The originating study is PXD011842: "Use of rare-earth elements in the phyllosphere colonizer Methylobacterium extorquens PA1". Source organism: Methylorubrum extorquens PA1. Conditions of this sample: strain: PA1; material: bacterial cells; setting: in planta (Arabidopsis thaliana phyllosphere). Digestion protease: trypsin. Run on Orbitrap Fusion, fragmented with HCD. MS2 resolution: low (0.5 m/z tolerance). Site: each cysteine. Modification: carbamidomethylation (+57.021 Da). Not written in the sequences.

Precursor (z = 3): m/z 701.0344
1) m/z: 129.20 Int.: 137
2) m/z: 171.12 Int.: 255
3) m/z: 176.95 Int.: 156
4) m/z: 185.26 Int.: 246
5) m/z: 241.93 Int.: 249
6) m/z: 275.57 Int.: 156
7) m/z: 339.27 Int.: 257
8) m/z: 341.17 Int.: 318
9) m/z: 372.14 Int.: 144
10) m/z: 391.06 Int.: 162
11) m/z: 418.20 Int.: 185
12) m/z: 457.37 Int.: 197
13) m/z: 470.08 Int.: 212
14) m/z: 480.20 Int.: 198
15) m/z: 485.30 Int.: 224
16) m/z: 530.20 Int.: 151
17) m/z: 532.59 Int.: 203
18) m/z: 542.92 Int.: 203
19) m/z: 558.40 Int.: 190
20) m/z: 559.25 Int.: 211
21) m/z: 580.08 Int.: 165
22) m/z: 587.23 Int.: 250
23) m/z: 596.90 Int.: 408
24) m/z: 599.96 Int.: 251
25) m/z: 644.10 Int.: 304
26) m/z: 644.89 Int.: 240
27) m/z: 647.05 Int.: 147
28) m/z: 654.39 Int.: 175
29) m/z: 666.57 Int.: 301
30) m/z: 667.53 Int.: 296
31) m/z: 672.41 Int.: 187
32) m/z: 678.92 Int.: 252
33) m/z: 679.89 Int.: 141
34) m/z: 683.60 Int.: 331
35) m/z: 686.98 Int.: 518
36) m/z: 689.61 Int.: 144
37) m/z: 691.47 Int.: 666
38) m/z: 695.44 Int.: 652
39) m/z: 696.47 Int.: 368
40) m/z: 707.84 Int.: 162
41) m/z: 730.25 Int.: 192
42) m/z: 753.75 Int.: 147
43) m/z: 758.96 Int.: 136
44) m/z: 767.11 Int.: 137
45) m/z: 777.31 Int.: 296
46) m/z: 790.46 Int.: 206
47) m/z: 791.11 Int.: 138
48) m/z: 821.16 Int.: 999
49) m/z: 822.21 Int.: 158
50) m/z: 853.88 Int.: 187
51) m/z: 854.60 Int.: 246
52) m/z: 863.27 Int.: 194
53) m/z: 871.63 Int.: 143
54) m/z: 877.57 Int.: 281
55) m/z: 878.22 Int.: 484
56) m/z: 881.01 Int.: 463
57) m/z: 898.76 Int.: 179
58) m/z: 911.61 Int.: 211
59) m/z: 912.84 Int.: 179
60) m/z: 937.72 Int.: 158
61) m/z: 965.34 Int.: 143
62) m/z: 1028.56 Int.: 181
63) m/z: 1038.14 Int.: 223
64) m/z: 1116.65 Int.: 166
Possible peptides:
* VLQWDGAKWNIVSN(deam)GWVK - 0.40
Assignments: 129.20: y1-18 | 185.26: a2 | 341.17: b3 | 542.92: b9^2 | 599.96: b10^2 | 666.57: y11^2 | 691.47: y6 | 695.44: precursor-18^3 | 730.25: y13^2 | 790.46: y7 | 881.01: y15^2